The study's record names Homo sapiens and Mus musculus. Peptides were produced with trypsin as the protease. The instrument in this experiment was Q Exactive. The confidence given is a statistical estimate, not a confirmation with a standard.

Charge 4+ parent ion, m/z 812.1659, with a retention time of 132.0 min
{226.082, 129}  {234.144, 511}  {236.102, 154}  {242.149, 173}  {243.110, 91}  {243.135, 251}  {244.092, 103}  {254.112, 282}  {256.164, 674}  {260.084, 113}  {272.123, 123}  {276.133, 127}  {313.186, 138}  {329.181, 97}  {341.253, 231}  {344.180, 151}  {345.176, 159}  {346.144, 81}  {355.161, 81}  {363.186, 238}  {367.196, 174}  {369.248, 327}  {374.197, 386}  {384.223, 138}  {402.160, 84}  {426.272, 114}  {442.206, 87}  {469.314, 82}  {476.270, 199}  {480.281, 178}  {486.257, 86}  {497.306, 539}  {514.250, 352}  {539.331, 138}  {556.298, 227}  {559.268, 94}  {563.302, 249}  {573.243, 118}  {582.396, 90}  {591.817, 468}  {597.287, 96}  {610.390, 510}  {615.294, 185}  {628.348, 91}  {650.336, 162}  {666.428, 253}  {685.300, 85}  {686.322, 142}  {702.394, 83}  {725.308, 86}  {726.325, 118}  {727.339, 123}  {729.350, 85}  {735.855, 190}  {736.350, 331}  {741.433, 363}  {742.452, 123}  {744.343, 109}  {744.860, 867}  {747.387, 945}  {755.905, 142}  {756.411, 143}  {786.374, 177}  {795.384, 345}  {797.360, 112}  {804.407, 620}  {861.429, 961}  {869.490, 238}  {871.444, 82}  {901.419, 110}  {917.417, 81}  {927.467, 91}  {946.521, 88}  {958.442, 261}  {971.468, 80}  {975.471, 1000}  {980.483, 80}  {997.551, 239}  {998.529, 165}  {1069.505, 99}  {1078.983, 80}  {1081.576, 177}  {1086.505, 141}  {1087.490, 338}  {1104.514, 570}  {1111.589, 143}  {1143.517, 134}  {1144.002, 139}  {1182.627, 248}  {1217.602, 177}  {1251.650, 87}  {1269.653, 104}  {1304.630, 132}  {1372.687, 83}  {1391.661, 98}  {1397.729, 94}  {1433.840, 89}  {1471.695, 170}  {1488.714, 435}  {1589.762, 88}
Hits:
* LAALQLMQQNASQLETP(+15.99)SSLENGGPSSLESK via the M+1 peak (confidence 85%)
Modifications: oxidation on P17
Formula: C135H226N38O52S
Calculated monoisotopic mass: 3243.5929 Da
Matched intensity: 63%
Protein: Clustered mitochondria protein homolog (CLUH, O75153)
Neutral mass: 3244.634 Da (M+1 peak)
Stretches of unproven order: L1-A3, L14-P17, S30-K31
Fragment matches: {"y10": 975.47, "y9": 861.43, "y7": 747.39, "b3": 256.16, "y8": 804.41, "y11": 1104.51, "b5": 497.31, "y2": 234.14, "b6": 610.39, "y7^2": 374.20, "b7": 741.43, "internal PSSLE": 514.25, "y11-NH3": 1087.49, "b4": 369.25, "internal PSS-H2O": 254.11, "y10-NH3": 958.44, "internal LE": 243.14, "y5": 563.30, "b11": 1182.63, "b9": 997.55, "b8": 869.49, "y3": 363.19, "a4": 341.25, "y4": 476.27, "b5-NH3": 480.28, "y12": 1217.60, "internal LQ": 242.15, "y6": 650.34, "y3-H2O": 345.18, "internal LET": 344.18, "b10": 1111.59, "y11-H2O": 1086.51, "internal ALQ": 313.19, "internal AALQ": 384.22, "y13": 1304.63, "internal EN-H2O": 226.08, "internal PSS": 272.12, "internal ALQL": 426.27, "y15-NH3^2": 744.34, "b12": 1269.65, "internal EN": 244.09, "y14": 1391.66, "internal SQL": 329.18, "b13": 1397.73, "internal QN": 243.11, "a6": 582.40, "internal QQNA": 442.21, "b12-H2O": 1251.65, "a5": 469.31}